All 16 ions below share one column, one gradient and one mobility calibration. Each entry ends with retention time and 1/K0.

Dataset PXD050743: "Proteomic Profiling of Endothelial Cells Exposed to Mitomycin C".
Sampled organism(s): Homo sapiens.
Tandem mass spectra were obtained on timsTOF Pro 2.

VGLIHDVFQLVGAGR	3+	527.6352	55.6	0.807
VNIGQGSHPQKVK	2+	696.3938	7.1	1.019
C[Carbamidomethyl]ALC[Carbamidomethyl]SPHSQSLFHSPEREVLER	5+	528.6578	24.8	0.867
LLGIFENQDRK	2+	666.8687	30.5	0.981
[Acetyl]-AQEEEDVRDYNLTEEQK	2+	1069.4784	23.1	1.186
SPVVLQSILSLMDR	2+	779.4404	62.7	1.028
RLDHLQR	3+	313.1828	6.5	0.684
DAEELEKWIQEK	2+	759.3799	38.1	1.046
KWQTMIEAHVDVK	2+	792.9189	26.1	1.043
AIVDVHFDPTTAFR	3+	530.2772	46.3	0.786
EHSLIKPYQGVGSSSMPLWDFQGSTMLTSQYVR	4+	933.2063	55.3	1.083
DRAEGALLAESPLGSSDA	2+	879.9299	38.3	1.073
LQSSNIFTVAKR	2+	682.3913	23.5	0.992
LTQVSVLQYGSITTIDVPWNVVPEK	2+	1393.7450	60.8	1.393
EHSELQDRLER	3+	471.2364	10.5	0.761
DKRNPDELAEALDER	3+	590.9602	22.6	0.821